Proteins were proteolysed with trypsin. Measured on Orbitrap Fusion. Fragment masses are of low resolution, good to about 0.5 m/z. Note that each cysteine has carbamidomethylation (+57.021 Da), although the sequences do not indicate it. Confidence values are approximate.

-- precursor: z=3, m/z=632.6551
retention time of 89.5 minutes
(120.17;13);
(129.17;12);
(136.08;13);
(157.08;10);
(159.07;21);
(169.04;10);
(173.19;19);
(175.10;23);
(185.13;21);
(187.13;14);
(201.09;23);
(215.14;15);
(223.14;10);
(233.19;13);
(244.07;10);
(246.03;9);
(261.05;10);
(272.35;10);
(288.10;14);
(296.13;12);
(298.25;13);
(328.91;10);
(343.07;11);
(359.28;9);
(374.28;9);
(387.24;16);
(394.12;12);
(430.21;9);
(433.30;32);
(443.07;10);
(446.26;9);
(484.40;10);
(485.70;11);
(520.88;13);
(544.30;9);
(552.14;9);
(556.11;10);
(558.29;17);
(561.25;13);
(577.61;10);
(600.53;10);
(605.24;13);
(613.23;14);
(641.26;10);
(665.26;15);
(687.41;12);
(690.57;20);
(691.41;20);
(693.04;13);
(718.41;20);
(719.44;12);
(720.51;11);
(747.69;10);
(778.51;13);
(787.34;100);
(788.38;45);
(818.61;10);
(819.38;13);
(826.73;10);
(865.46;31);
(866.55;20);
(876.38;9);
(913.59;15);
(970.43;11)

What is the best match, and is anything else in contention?
SLPHAVLM[+15.9949]MIPEAWER
Certainty: fairly high

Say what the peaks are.
157.08 (y1-H2O+), 159.07 (imm. W), 175.10 (y1+), 201.09 (b2+), 298.25 (b3+), 433.30 (b8++), 561.25 (y4+), 605.24 (b6+), 718.41 (b7+), 719.44 (b7+ M+1), 787.34 (y6+), 788.38 (y6+ M+1), 865.46 (b8+), 866.55 (b8+ M+1)